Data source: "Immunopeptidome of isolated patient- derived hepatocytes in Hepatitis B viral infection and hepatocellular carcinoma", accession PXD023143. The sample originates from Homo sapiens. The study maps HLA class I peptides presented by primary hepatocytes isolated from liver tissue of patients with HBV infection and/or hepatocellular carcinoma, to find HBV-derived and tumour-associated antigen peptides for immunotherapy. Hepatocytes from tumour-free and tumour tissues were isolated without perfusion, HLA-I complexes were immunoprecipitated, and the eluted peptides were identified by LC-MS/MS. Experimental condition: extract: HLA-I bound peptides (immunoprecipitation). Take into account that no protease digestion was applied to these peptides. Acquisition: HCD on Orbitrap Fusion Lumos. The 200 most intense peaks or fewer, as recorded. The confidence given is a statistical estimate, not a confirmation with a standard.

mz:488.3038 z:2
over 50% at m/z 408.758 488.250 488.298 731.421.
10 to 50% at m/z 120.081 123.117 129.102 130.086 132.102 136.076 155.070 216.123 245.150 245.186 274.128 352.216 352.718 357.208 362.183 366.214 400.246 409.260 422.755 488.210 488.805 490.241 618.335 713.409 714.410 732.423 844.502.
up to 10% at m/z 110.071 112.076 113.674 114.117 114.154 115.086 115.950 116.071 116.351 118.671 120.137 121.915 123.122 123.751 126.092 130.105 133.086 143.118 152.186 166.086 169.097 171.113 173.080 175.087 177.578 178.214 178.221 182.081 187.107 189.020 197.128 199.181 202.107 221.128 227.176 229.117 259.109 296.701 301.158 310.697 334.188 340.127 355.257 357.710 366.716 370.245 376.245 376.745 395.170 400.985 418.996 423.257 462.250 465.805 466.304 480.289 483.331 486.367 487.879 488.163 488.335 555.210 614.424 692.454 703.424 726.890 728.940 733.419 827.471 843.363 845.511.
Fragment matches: 132.102 y1, 245.186 y2, 486.367 y4, 614.424 y5, 376.245 y6++, 362.183 b3, 490.241 b4, 618.335 b5, 731.421 b6, 366.214 b6++, 844.502 b7, 422.755 b7++, 227.176 y2-H2O, 301.158 b5-NH3++, 713.409 b6-H2O, 357.208 b6-H2O++, 827.471 b7-NH3, 197.128 a2, 334.188 a3, 462.250 a4, 703.424 a6, 370.245 int(QKL), 483.331 int(QKLI), 110.071 immonium H, 357.710 b6-H2O++ iso1, 366.716 b6++ iso1, 376.745 y6++ iso1, 423.257 b7++ iso1, 714.410 b6-H2O iso1, 732.423 b6 iso1, 845.511 b7 iso1
Peptide: (-17.03)-QLHQKLIL
Confidence: 0.99
Elemental formula: C46H78N12O11; Intensity explained: 37%; Bond coverage: 6 of 7; Protein match: CDK5 regulatory subunit-associated protein 2 (CDK5RAP2, Q96SN8); Location: 984-991; Species: Homo sapiens; Precursor neutral mass: 974.593 Da; Residues whose order the peaks leave open: Q1-L2